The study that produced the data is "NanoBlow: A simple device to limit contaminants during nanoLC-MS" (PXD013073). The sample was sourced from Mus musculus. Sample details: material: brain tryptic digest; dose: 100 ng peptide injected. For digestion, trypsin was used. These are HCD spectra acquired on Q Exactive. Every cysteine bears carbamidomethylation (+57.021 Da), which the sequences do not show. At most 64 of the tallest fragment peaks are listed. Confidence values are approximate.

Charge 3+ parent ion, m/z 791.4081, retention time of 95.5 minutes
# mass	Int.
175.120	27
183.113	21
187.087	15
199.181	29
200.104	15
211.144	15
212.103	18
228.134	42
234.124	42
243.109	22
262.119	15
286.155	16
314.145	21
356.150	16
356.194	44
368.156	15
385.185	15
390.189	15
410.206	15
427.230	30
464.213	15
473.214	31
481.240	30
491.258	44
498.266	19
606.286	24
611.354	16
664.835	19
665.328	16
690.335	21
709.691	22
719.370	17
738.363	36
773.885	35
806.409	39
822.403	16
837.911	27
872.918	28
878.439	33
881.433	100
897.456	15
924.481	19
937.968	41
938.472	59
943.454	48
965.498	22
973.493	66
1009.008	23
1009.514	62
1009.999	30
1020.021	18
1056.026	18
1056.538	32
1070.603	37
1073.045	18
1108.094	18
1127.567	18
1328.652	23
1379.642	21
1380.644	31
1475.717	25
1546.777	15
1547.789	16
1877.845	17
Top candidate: LNQAAISQAFSNALHSLDGATSR - very strong
Modifications: none | Formula: C100H162N32O35 | Precursor mass error: +6.1 ppm | Explained intensity: 62% | Bond coverage: 18 of 22 | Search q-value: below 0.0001 | Organism: Mus musculus | Precursor neutral mass: 2371.202 Da
Interpreted peaks: y1 175.12, internal QA 200.10, b2 228.13, internal NQ 243.11, internal NQA 314.15, b3 356.19, internal NQAA 385.19, b4-NH3 410.21, b4 427.23, b5-NH3 481.24, y5 491.26, b5 498.27, y6 606.29, b6 611.35, y13 2+ 664.84, y7 719.37, y14 2+ 738.36, y15 2+ 773.89, y8 806.41, y16 2+ 837.91, y17-NH3 2+ 872.92, y17 2+ 881.43, y18 2+ 937.97, y18 2+ iso1 938.47, y9 943.45, y19 2+ 973.49, y20 2+ 1009.01, b21 2+ 1056.03, y10 1056.54, y21 2+ 1073.05, y11 1127.57, y13 1328.65, y14 1475.72, y15 1546.78, y15 iso1 1547.79